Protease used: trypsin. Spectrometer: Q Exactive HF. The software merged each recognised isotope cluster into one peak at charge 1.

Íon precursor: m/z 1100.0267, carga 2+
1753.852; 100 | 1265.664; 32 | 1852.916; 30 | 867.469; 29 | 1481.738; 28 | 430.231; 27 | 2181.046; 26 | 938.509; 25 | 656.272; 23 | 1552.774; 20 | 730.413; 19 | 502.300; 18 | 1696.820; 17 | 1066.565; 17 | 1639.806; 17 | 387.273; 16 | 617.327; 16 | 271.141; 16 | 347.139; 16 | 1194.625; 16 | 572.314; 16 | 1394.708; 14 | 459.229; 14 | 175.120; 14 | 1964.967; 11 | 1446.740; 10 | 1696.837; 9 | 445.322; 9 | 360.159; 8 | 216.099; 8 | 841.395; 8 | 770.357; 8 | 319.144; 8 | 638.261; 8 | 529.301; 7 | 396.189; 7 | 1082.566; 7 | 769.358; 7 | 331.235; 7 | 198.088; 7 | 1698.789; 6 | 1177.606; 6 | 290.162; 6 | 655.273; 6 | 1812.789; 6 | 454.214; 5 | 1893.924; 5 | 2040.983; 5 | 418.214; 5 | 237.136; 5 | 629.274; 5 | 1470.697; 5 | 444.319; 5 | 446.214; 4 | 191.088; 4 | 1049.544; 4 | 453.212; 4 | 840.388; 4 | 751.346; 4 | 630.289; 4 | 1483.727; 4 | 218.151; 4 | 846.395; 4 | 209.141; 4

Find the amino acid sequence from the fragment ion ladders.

The precursor, m/z 1100.0267 with charge state 2+, has neutral mass 2198.039 Da.

y series read C-terminus first; origin at water plus a proton (19.018):
y1 175.120: +156.102 = R
y3 387.273: +212.153 = a gap that may be L/I + V (this step gives no order)
y4 502.300: +115.027 = D
y5 617.327: +115.027 = D
y6 730.413: +113.086 = L/I
y7 867.469: +137.056 = H
y8 938.509: +71.040 = A
y9 1066.565: +128.056 = Q
y10 1194.625: +128.060 = Q
y11 1265.664: +71.039 = A
y12 1394.708: +129.044 = E
y13 1481.738: +87.030 = S
y14 1552.774: +71.036 = A
y15 1639.806: +87.032 = S
y16 1696.820: +57.014 = G
y17 1753.852: +57.032 = G
y18 1852.916: +99.064 = V
y20 2040.983: +188.067 = a gap that may be G + M, or S + T (this step gives no order)
Spacing between the final y ion and MH+: 158.06 = a gap that may be A + S, or G + T (this step gives no order)

b ions, from the N-terminus, starting at a proton (1.007):
b 216.099: +215.092 = a gap that may be N + T, or Q + S (this step gives no order)
b 347.139: +131.040 = M
b 1812.789: +1465.650 = an unresolved gap
Remaining mass between the last b ion and MH+ - H2O: 368.25 = an unresolved gap

Given the precursor mass, the b ion at 216.099 and the y ion at 2040.983 break bonds that are 57.03 apart: G

These singly charged ions give only part of the sequence: [158.06]GMVGGSASEAQQAHLDD[212.153]R. L stands for leucine or isoleucine, which have the same mass.

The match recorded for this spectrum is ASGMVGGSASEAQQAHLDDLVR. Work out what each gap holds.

158.06: AS, 158.069 by calculation
212.153: LV, 212.152 by calculation
The whole peptide comes to 2198.039 Da, against 2198.039 measured.

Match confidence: high, 99%
Annotated peaks: 1753.852 = y17, 1265.664 = y11, 1852.916 = y18, 867.469 = y7, 1481.738 = y13, 938.509 = y8, 1552.774 = y14, 730.413 = y6, 502.300 = y4, 1696.820 = y16, 1066.565 = y9, 1639.806 = y15, 387.273 = y3, 617.327 = y5, 347.139 = b4, 1194.625 = y10, 1394.708 = y12, 175.120 = y1, 216.099 = b3, 319.144 = a4, 198.088 = b3-H2O, 1177.606 = y10-NH3, 1812.789 = b19, 2040.983 = y20, 629.274 = b8-H2O, 1049.544 = y9-NH3